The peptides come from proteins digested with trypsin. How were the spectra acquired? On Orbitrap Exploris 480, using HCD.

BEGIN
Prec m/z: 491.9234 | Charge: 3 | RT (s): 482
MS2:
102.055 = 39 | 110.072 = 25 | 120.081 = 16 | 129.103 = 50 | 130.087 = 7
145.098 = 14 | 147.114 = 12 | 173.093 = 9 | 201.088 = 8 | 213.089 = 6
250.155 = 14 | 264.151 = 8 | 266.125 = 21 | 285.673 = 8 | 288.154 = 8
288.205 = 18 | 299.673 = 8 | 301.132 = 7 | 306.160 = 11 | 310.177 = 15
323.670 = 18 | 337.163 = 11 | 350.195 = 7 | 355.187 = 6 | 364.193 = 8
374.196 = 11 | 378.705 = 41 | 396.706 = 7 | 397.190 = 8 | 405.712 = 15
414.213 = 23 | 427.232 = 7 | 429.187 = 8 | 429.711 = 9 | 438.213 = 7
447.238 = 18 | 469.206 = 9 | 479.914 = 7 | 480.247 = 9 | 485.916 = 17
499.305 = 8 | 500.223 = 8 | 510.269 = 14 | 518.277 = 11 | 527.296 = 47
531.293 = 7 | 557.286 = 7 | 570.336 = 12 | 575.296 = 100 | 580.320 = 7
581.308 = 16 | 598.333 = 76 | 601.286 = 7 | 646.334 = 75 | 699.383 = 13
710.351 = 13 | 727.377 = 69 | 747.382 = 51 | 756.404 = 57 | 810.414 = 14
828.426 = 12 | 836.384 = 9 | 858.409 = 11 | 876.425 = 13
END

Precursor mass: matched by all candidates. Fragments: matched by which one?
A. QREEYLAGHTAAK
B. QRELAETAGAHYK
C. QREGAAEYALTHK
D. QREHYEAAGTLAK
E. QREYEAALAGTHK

B: QRELAETAGAHYK. The number of matched b and y ions is 5 for A, 19 for B, 2 for C, 2 for D and 2 for E.

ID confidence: 0.99
Fragment matches: 102.055: imm(E), 110.072: imm(H), 129.103: y1-H2O, 130.087: y1-NH3, 145.098: internal-TA-CO, 147.114: y1, 173.093: internal-TA, 201.088: internal-AE, 264.151: b4++, 266.125: internal-GAH, 288.154: y5++, 299.673: b5++, 301.132: internal-HY, 310.177: y2, 323.670: y6++, 337.163: internal-AGAH, 355.187: b6-H2O++, 364.193: b6++, 374.196: y7++, 405.712: b7-H2O++, 414.213: b3, 429.187: internal-GAHY, 429.711: y8-H2O++, 447.238: y3, 485.916: p-H2O+++, 499.305: a4, 510.269: b4-NH3, 518.277: y4, 527.296: b4, 570.336: a5, 575.296: y5, 580.320: b5-H2O, 581.308: b5-NH3, 598.333: b5, 646.334: y6, 699.383: a6, 710.351: b6-NH3, 727.377: b6, 747.382: y7, 810.414: b7-H2O, 828.426: b7, 858.409: y8-H2O, 876.425: y8